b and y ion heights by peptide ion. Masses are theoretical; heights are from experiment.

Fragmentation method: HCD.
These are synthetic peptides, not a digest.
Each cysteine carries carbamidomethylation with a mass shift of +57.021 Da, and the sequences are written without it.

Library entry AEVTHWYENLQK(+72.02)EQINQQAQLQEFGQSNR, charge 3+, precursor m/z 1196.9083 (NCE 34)
175.12 100 y_1
401.20 32 b_4
538.26 31 b_5
561.27 45 y_5
708.34 54 y_6
724.34 33 b_6
837.38 37 y_7
887.40 35 b_7
965.44 33 y_8
1243.57 34 b_10
1277.62 45 y_11

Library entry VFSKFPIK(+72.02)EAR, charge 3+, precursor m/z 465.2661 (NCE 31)
175.12 32 y_1
246.16 16 y_2
247.14 16 b_2
334.18 2 b_3
353.70 2 b_6++
375.20 16 y_3
393.23 17 y_6++
466.76 23 y_7++
530.81 4 y_8++
574.33 27 y_9++
574.82 7 b_9++
575.31 23 y_4
610.34 1 b_10++
647.86 13 y_10++
688.40 9 y_5
706.39 1 b_6
785.45 100 y_6
932.52 39 y_7
1060.61 1 y_8
1148.64 1 b_9

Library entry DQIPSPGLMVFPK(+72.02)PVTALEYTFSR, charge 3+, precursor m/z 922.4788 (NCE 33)
175.12 11 y_1
244.09 86 b_2
262.15 4 y_2
357.18 11 b_3
409.22 4 y_3
454.23 4 b_4
510.27 4 y_4
673.33 16 y_5
742.39 4 y_12++
790.92 8 y_13++
802.37 11 y_6
808.42 5 b_8
864.45 5 y_14++
915.46 14 y_7
939.46 7 b_9
986.49 13 y_8
1038.53 3 b_10
1087.54 25 y_9
1185.60 4 b_11
1186.61 8 y_10
1283.66 100 y_11
1483.78 6 y_12
1580.83 48 y_13
1727.90 12 y_14
1826.97 6 y_15

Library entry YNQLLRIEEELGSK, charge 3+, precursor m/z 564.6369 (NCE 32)
147.11 41 y_1
202.63 1 y_4++
234.14 24 y_2
267.15 1 y_5++
278.11 37 b_2
291.17 37 y_3
394.72 4 b_6++
404.25 25 y_4
406.17 11 b_3
452.73 1 y_8++
515.79 1 b_8++
519.26 4 b_4
530.79 26 y_9++
533.29 11 y_5
580.31 1 b_9++
587.33 81 y_10++
632.34 1 b_5
643.87 59 y_11++
644.83 1 b_10++
662.34 16 y_6
707.90 100 y_12++
729.88 1 b_12++
764.92 85 y_13++
788.44 1 b_6
791.38 8 y_7
901.53 1 b_7
904.46 9 y_8
1030.57 1 b_8
1060.56 1 y_9
1159.61 1 b_9
1173.65 1 y_10
1286.73 1 y_11
1288.65 1 b_10
1401.74 1 b_11